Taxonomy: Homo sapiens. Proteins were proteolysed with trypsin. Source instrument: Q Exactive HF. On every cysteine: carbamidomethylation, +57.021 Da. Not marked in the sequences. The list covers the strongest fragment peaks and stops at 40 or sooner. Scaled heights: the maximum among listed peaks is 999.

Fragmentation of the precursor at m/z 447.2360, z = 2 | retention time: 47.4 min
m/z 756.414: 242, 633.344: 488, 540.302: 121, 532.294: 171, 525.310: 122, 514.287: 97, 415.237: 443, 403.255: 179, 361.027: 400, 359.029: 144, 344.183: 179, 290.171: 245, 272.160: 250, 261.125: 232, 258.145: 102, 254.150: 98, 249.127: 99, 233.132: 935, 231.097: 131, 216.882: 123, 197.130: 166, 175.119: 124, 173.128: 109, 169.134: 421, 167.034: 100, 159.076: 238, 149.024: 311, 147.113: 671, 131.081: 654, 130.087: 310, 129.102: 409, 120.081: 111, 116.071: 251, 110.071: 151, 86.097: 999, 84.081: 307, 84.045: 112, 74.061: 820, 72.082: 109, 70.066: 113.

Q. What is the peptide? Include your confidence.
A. M[Oxidation]LTELE[Methyl]K
How sure: good, 90%
Not ruled out: none

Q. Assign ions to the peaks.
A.
86.097 immonium L/I
233.132 a2
74.061 immonium T
147.113 y1
633.344 y5
415.237 precursor-CH4SO++
129.102 y1-H2O
130.087 y1-NH3
84.081 immonium K-NH3
272.160 y2-H2O
290.171 y2
261.125 b2
403.255 y3
344.183 int(LTE)
532.294 y4
197.130 b2-CH4SO
231.097 int(TE)
540.302 b5-CH4SO
84.045 immonium E-H2O
514.287 y4-H2O

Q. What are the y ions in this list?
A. y1, y2, y3, y4 and y5.

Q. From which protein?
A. Protein S100-A8 (S100A8, P05109), residues 1 to 7.

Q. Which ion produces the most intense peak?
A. m/z: 86.097 | Ion: immonium L/I | Description: the immonium ion of leucine or isoleucine

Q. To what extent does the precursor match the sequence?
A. Taking 447.2361 as the calculated m/z, the error equals -0.1 ppm.